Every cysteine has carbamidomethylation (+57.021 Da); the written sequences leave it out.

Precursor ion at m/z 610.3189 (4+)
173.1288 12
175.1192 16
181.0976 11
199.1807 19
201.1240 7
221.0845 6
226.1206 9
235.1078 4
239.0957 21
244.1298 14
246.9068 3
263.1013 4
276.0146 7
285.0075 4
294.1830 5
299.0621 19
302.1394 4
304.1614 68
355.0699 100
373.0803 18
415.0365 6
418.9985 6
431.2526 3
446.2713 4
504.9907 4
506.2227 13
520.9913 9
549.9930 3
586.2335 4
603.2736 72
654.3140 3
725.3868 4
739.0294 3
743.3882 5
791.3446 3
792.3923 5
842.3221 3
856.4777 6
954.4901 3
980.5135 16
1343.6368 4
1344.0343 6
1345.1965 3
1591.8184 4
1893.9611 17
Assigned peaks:
y_1 +R 175.1192
y_2 +E 304.1614
y_4 +SD 506.2227
y_5 +P 603.2736
y_5++ 302.1394
y_7 +ST 791.3446
y_17 1893.9611
b_2 +LS 201.1240
b_7 743.3882
b_8 +I 856.4777
b_7-H2O 725.3868
a_2 173.1288
internal-DK 244.1298
Match: LSTDKPTIPERPKPSSTPSDER (90%)
PTMs: none
Calculated monoisotopic mass: 2437.2449 Da
Error: +0.7 ppm
Share of listed intensity explained: 43%
Bonds covered: 9 of 21
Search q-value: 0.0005
Residues whose order the peaks leave open: L1-S2, T3-K5, P6-T7, P9-S15, S16-T17, S19-D20

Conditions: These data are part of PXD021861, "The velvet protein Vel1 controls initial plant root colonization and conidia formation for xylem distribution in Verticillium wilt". The material is from Verticillium dahliae JR2. Recorded for this sample: strain: JR2; material: mycelium; medium: potato dextrose medium; time: 72 h growth; extract: GFP-Trap affinity pull-down. Enzyme: trypsin. Instrument of acquisition: Q Exactive HF. The software merged each recognised isotope cluster into one peak at charge 1.